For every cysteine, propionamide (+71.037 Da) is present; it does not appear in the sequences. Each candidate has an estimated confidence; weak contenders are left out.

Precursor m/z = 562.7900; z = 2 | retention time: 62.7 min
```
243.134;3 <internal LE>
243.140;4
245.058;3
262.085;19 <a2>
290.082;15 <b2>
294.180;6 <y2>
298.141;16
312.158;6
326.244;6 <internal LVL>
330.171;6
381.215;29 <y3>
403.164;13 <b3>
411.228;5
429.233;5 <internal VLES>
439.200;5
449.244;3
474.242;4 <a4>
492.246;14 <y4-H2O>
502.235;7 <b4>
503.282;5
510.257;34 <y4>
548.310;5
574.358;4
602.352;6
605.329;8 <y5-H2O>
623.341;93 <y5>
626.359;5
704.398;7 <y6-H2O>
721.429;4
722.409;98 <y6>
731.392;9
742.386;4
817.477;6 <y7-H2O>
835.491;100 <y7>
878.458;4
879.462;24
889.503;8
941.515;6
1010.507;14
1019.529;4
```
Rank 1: DCLVLESFK
Certainty: 99%
Calculated mass: 1123.5583 Da; Share of listed intensity explained: 76%; Backbone bonds with an ion: 6 of 8; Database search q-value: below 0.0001; Source protein: Phosphatidylinositol 4-phosphate 5-kinase type-1 gamma (PIP5K1C, O60331); Protein's organism: Homo sapiens

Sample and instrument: Sample from Homo sapiens. Recorded for this sample: material: cerebral cortex; clinical group: chronic traumatic encephalopathy; extract: sarkosyl-insoluble fraction. For digestion, trypsin was used. MS instrument: timsTOF Pro.